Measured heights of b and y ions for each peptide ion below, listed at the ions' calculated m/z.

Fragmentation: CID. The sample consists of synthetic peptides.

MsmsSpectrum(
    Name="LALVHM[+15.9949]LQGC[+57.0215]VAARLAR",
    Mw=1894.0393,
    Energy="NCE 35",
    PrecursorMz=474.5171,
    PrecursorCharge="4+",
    peak_mz=np.array([979.54, 973.54, 922.52, 916.51, 891.48, 860.97, 825.45, 799.42, 794.46, 768.91, 756.48, 749.89, 690.86, 681.38, 681.36, 657.42, 655.34, 619.82, 607.84, 594.66, 586.38, 574.32, 570.98, 570.29, 551.30, 515.34, 512.94, 490.27, 461.76, 458.76, 454.58, 405.56, 397.73, 397.28, 378.75, 367.87, 359.24, 341.19, 329.21, 325.18, 298.21, 267.67, 258.17, 246.16, 196.13, 185.13, 180.12, 175.12, 172.45]),
    height=np.array([1, 1, 1, 1, 1, 1, 1, 5, 5, 6, 2, 18, 3, 42, 42, 8, 14, 23, 44, 999, 7, 34, 8, 21, 145, 8, 12, 5, 59, 128, 67, 13, 26, 26, 13, 10, 16, 16, 22, 6, 28, 5, 3, 4, 1, 135, 2, 21, 2]),
    ann=["b9", "y9", "b8", "y8", "y16 2+", "b16 2+", "b15 2+", "y14 2+", "b7", "b14 2+", "y7", "y13 2+", "b13 2+", "b6", "y12 2+", "y6", "b12 2+", "b11 2+", "y11 2+", "y16 3+", "y5", "b16 3+", "y15 3+", "b10 2+", "y10 2+", "y4", "b14 3+", "b9 2+", "b8 2+", "y8 2+", "y12 3+", "y11 3+", "b7 2+", "b4", "y7 2+", "y10 3+", "y3", "b6 2+", "y6 2+", "y9 3+", "b3", "b5 2+", "y4 2+", "y2", "y5 3+", "b2", "y3 2+", "y1", "y4 3+"]
)

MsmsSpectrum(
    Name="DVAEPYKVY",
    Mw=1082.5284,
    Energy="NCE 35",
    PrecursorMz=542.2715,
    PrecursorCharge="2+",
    peak_mz=np.array([902.46, 869.44, 803.39, 798.40, 675.30, 669.36, 572.31, 484.76, 451.73, 435.22, 415.18, 409.24, 402.20, 399.71, 335.18, 286.14, 281.15, 215.10, 182.08]),
    height=np.array([469, 274, 154, 138, 17, 999, 9, 9, 93, 92, 518, 35, 11, 6, 53, 148, 127, 158, 182]),
    ann=["b8", "y7", "b7", "y6", "b6", "y5", "y4", "y8 2+", "b8 2+", "y7 2+", "b4", "y3", "b7 2+", "y6 2+", "y5 2+", "b3", "y2", "b2", "y1"]
)

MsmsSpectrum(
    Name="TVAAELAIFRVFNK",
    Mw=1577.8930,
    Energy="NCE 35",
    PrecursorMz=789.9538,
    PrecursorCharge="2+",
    peak_mz=np.array([1432.79, 1378.78, 1318.75, 1307.75, 1236.71, 1171.68, 1107.67, 1072.61, 994.58, 923.55, 916.51, 810.46, 769.45, 739.43, 689.90, 663.39, 659.88, 656.36, 654.38, 618.86, 586.35, 585.32, 554.34, 536.81, 507.29, 497.80, 472.24, 462.28, 408.22, 343.20, 272.16, 261.16]),
    height=np.array([201, 153, 524, 102, 237, 493, 526, 379, 999, 786, 35, 867, 114, 103, 889, 467, 49, 134, 364, 77, 29, 82, 37, 113, 166, 16, 90, 18, 204, 70, 85, 115]),
    ann=["b13", "y12", "b12", "y11", "y10", "b11", "y9", "b10", "y8", "y7", "b9", "y6", "b8", "y13 2+", "y12 2+", "y5", "b12 2+", "b7", "y11 2+", "y10 2+", "b11 2+", "b6", "y9 2+", "b10 2+", "y4", "y8 2+", "b5", "y7 2+", "y3", "b4", "b3", "y2"]
)

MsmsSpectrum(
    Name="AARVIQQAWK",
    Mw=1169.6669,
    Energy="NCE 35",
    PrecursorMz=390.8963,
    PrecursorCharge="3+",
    peak_mz=np.array([872.50, 838.49, 773.43, 767.45, 660.35, 639.39, 550.32, 532.29, 514.80, 512.79, 511.34, 436.75, 419.75, 404.23, 398.25, 384.23, 333.19, 330.68, 320.20, 299.18, 266.65, 256.17, 202.62, 199.63, 167.10, 150.09, 147.11, 143.08]),
    height=np.array([1, 26, 8, 7, 253, 106, 198, 999, 309, 155, 345, 11, 142, 476, 104, 73, 179, 168, 939, 67, 66, 278, 6, 17, 1, 2, 54, 60]),
    ann=["y7", "b8", "y6", "b7", "y5", "b6", "y9 2+", "y4", "y8 2+", "b9 2+", "b5", "y7 2+", "b8 2+", "y3", "b4", "b7 2+", "y2", "y5 2+", "b6 2+", "b3", "y4 2+", "b5 2+", "y3 2+", "b4 2+", "y2 2+", "b3 2+", "y1", "b2"]
)

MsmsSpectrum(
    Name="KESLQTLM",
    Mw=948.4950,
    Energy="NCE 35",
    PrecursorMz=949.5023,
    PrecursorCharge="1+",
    peak_mz=np.array([821.41, 800.45, 692.36, 687.37, 605.33, 586.32, 492.25, 458.26, 364.19, 345.18]),
    height=np.array([19, 999, 11, 141, 9, 137, 14, 51, 3, 10]),
    ann=["y7", "b7", "y6", "b6", "y5", "b5", "y4", "b4", "y3", "b3"]
)

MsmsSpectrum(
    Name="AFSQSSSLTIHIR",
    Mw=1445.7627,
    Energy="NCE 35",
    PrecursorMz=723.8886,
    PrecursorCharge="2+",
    peak_mz=np.array([1272.66, 1228.66, 1159.57, 1141.63, 1022.52, 1013.57, 926.54, 909.43, 839.51, 808.38, 752.48, 695.30, 688.37, 639.39, 636.83, 614.84, 608.27, 580.29, 571.32, 538.35, 521.24, 507.29, 434.20, 425.26, 420.26, 306.14, 288.20, 219.11]),
    height=np.array([999, 199, 249, 167, 102, 957, 853, 106, 641, 120, 388, 253, 243, 903, 92, 841, 94, 22, 248, 475, 114, 80, 47, 919, 23, 44, 214, 50]),
    ann=["b12", "y11", "b11", "y10", "b10", "y9", "y8", "b9", "y7", "b8", "y6", "b7", "y12 2+", "y5", "b12 2+", "y11 2+", "b6", "b11 2+", "y10 2+", "y4", "b5", "y9 2+", "b4", "y3", "y7 2+", "b3", "y2", "b2"]
)